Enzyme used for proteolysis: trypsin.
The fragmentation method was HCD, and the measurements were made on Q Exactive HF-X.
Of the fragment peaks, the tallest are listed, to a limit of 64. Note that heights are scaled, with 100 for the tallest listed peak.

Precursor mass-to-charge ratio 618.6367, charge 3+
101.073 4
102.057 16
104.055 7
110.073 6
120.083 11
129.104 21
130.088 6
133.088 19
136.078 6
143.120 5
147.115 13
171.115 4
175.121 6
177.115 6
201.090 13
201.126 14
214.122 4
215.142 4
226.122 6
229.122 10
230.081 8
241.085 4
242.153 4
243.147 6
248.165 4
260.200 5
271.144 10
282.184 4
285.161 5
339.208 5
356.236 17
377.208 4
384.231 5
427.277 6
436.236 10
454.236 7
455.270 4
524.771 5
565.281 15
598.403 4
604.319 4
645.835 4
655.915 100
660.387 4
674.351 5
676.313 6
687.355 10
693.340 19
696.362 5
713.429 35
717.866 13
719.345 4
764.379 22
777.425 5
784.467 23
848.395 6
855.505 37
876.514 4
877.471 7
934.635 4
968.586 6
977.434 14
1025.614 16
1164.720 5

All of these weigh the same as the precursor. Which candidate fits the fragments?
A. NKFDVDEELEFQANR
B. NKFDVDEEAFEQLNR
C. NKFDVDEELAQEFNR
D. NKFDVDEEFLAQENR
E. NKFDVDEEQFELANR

It's C: NKFDVDEELAQEFNR. For the b and y ions, the match counts are 7 for A, 6 for B, 10 for C, 6 for D and 6 for E.

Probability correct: 99%
Annotation:
immonium Q: 101.073
immonium E: 102.057
immonium F: 120.083
y1+: 175.121
b2-NH3+: 226.122
b2+: 243.147
y3+: 436.236
y4+: 565.281
b5+: 604.319
y5-NH3+: 676.313
y5+: 693.340
b6+: 719.345
y6+: 764.379
b7+: 848.395
y7+: 877.471
b8+: 977.434